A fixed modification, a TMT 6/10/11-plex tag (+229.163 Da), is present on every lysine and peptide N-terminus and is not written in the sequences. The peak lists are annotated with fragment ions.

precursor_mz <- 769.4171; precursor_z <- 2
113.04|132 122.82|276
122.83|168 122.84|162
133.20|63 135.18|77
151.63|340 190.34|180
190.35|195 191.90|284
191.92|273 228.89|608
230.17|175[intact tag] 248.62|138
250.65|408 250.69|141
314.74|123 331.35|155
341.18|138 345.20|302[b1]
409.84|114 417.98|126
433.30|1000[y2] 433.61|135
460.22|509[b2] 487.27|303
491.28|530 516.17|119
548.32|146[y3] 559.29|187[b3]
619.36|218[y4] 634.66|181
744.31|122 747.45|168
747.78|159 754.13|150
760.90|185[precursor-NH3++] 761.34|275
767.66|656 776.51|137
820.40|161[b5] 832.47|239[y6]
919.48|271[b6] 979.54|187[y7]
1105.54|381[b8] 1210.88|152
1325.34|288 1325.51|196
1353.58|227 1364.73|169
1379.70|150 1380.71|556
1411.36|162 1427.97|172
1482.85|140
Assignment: DDVFNVAN(+0.98)GK
Conf.: firm
Also possible: -
Elemental formula: C62[13C]8H110N14[15N]2O22; Precursor error: +0.4 ppm; Explained intensity: 30%; Bond coverage: 8 of 9; Precursor neutral mass: 1536.820 Da

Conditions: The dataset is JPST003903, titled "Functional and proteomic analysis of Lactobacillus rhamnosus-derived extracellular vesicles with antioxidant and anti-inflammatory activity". Organism(s): Lacticaseibacillus rhamnosus. Sample details: strain: BS-Pro-8 (KCTC 15876BP); material: bacterial vesicles (extracellular vesicles and cell-derived vesicles, pooled); method: TMT 6-plex, nano-LC C18, Orbitrap Exploris 480; tmt channels: extracellular vesicles and cell-derived vesicles. The protein sample was treated with trypsin for digestion. Fragmentation mode: HCD.